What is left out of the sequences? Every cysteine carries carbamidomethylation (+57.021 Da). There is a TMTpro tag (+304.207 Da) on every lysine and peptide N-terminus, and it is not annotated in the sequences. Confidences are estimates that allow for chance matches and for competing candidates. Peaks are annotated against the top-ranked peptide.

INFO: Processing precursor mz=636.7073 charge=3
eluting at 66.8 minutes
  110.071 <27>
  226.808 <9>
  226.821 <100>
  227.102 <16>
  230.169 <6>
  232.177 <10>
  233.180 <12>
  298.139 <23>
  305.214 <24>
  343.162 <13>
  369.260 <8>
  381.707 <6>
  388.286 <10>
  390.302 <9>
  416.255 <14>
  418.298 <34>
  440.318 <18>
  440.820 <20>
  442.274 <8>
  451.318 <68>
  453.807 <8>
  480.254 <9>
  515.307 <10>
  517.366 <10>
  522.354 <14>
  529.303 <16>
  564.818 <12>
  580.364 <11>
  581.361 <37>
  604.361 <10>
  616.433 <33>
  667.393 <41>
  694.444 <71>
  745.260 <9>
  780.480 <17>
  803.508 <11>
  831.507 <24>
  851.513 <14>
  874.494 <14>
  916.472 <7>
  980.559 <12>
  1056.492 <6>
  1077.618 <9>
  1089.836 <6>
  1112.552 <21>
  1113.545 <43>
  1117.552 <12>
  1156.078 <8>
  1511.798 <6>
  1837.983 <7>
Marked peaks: 451.32 [y1+ +K], 580.36 [y2+ +E], 667.39 [y3+ +S], 780.48 [y4+ +L], 851.51 [y5+ +A], 980.56 [y6+ +E], 1077.62 [y7+ +P], 418.30 [b1+ +L], 581.36 [b2+ +Y], 694.44 [b3+ +L], 831.51 [b4+ +H], 416.26 [b4++], 529.30 [b6++ +PE], 564.82 [b7++ +A], 390.30 [a1+], 803.51 [a4+], 227.10 [PE internal], 298.14 [PEA internal], 110.07 [imm. H], 305.21 [cleaved tag]
Peptide call: LYLHPEALSEK
Confidence in the match: confident
Other contenders: nothing close
Elemental formula: C76[13C]14H144N16[15N]4O24
Calculated monoisotopic mass: 1907.1013 Da
Precursor error: -0.7 ppm
Intensity explained: 52%
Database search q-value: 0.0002

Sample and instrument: The protein sample was treated with trypsin for digestion. Instrument = Orbitrap Fusion Lumos.